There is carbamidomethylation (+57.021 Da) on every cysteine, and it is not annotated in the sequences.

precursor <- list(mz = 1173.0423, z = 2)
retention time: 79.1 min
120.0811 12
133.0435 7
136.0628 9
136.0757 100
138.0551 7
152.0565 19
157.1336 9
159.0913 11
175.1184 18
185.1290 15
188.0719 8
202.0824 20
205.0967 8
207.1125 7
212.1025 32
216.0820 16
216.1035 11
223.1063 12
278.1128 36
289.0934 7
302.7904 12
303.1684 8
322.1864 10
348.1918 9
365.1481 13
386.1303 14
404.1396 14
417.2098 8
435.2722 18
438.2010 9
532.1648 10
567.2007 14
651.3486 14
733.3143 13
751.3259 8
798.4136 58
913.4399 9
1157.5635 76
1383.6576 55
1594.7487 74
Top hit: LAYNSSDPNPEPFDFSELFR [near certain]
Precursor error: +2.2 ppm
Share of listed intensity explained: 77%
Cleavages seen: 11 of 19
Measured neutral mass: 2344.070 Da
Order not shown by the fragments: L1-A2, N4-D7, P8-N9, P10-E11, P12-F13, S16-E17
Assignments:
120.0811 F immonium
136.0757 Y immonium
157.1336 a2
175.1184 y1
185.1290 b2
202.0824 NS internal
212.1025 PN internal
278.1128 YN internal
322.1864 y2
348.1918 b3
365.1481 YNS internal
404.1396 NSSD internal
435.2722 y3
438.2010 PNPE internal
651.3486 y5
733.3143 b7-H2O
751.3259 b7
798.4136 y6
913.4399 y7
1157.5635 y9
1383.6576 y11
1594.7487 y13

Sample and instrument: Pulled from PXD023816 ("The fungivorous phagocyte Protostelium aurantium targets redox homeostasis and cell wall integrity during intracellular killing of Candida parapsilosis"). Species listed for the study: Lodderomyces parapsilosis and Planoprotostelium fungivorum. Proteolytic enzyme: trypsin. MS/MS acquired on Q Exactive HF.